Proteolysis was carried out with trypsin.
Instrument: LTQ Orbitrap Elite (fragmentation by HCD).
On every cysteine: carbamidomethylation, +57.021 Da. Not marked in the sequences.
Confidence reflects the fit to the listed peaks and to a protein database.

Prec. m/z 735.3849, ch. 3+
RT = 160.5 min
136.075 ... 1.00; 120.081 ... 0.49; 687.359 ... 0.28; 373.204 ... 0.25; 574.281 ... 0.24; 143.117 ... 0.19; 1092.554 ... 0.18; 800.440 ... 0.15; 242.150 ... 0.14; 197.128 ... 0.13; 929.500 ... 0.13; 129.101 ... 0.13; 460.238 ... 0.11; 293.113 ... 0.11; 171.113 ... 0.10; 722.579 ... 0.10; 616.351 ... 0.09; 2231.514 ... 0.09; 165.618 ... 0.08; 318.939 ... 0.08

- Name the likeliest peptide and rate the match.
  GLALNFSVFYYEILNSPEK
Reliability: highly likely

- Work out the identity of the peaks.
  120.081	imm(F)
129.101	y1-H2O
136.075	imm(Y)
143.117	a2
171.113	b2
242.150	b3
293.113	int(YE)
373.204	y3
460.238	y4
574.281	y5
616.351	b6
687.359	y6
800.440	y7
929.500	y8
1092.554	y9

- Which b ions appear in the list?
  b2, b3 and b6.

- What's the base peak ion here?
  m/z: 136.075 | Ion: imm(Y) | Description: the immonium ion of tyrosine